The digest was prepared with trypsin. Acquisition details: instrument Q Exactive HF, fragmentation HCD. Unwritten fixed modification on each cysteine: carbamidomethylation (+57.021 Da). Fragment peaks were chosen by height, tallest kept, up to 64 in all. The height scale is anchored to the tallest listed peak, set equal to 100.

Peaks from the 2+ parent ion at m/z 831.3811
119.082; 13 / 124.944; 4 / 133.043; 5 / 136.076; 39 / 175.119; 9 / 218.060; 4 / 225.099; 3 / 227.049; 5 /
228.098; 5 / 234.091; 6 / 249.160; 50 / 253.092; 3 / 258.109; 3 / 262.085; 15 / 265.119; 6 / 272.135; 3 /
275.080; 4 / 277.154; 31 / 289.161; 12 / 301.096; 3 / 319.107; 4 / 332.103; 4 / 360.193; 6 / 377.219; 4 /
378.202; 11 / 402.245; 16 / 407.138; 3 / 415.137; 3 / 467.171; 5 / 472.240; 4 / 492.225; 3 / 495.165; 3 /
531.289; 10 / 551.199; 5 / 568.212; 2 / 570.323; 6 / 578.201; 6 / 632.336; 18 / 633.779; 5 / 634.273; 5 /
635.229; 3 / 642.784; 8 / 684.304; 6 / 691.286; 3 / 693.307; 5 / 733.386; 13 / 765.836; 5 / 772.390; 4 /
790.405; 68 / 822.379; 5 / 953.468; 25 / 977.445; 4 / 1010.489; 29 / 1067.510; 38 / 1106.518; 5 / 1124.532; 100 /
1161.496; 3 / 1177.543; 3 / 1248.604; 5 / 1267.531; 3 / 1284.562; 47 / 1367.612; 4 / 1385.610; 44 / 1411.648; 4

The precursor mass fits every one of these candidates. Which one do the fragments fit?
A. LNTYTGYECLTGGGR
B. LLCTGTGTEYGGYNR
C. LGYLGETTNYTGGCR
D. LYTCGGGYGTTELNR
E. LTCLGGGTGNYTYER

Selected: D, LYTCGGGYGTTELNR.

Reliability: 0.99
Marked peaks: immonium C(cam) 133.043; immonium Y 136.076; y1 175.119; internal-CG 218.060; internal-TC-CO 234.091; a2 249.160; internal-TC 262.085; internal-YT 265.119; y2-NH3 272.135; internal-CGG 275.080; b2 277.154; y2 289.161; internal-TCG-H2O 301.096; internal-TCG 319.107; internal-CGGG 332.103; b3-H2O 360.193; b3 378.202; y3 402.245; y4 531.289; y5 632.336; y12-H2O 2+ 633.779; y12 2+ 642.784; y13-H2O 2+ 684.304; b7-H2O 691.286; y13 2+ 693.307; y6 733.386; y14-H2O 2+ 765.836; y7-H2O 772.390; y7 790.405; p-H2O 2+ 822.379; y8 953.468; y9 1010.489; y10 1067.510; y11-H2O 1106.518; y11 1124.532; y12-NH3 1267.531; y12 1284.562; y13-H2O 1367.612; y13 1385.610